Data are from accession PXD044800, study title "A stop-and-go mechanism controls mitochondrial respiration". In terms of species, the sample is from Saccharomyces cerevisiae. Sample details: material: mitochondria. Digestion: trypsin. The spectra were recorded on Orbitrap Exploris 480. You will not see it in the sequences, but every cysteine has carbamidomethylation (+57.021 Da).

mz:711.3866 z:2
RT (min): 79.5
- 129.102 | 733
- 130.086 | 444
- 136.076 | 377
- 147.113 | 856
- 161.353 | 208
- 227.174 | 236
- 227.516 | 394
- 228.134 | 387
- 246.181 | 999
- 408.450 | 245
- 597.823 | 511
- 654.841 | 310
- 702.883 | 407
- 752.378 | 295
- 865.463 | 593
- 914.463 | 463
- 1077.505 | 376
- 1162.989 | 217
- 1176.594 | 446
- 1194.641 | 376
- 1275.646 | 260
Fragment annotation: 129.102: y1-H2O, 130.086: y1-NH3, 136.076: imm(Y), 147.113: y1, 228.134: b2, 246.181: y2, 597.823: y10++, 654.841: y11++, 702.883: p-NH3++, 752.378: y6, 865.463: y7, 914.463: b8, 1077.505: b9, 1176.594: b10, 1194.641: y10, 1275.646: b11
Call: LNSNKLEDYVVK
Reliability: confident
Mods: none | Chemical formula: C63H104N16O21 | Theoretical neutral mass: 1420.7562 Da | Mass error: +1.7 ppm | Explained intensity: 86% | Bonds covered: 8 of 11 | Taxon: Saccharomyces cerevisiae